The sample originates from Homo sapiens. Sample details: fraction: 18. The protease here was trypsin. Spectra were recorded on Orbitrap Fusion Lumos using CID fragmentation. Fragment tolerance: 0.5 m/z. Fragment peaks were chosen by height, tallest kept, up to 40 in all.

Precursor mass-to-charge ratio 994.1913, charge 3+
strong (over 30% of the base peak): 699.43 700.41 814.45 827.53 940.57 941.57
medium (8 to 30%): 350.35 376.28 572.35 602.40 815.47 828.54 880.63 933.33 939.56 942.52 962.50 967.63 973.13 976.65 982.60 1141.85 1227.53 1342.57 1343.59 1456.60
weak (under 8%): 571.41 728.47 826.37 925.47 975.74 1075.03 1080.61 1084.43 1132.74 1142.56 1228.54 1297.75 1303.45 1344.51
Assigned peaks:
  376.28 y1
  602.40 y3
  699.43 y4
  350.35 y4^2
  814.45 y5
  942.52 y6
  728.47 b5
  827.53 b6
  940.57 b7
  1297.75 b10
  933.33 b15^2
  976.65 b16^2
  1141.85 b19^2
  1303.45 b22^2
  925.47 y6-17
  880.63 b14-18^2
  967.63 b16-18^2
  1075.03 b18-18^2
  1132.74 b19-18^2
  700.41 y4 M+1
  815.47 y5 M+1
  828.54 b6 M+1
  941.57 b7 M+1
Leading candidate: (+229.16)-GN(+0.98)VQVVIPFLTESYSSSQDPPEK(+229.16)
How sure: 0.65
Runners-up: (+229.16)-GNVQ(+0.98)VVIPFLTESYSSSQDPPEK(+229.16), 0.25
Same sequence; the site is what is uncertain.
Species: Homo sapiens
Neutral mass: 2979.552 Da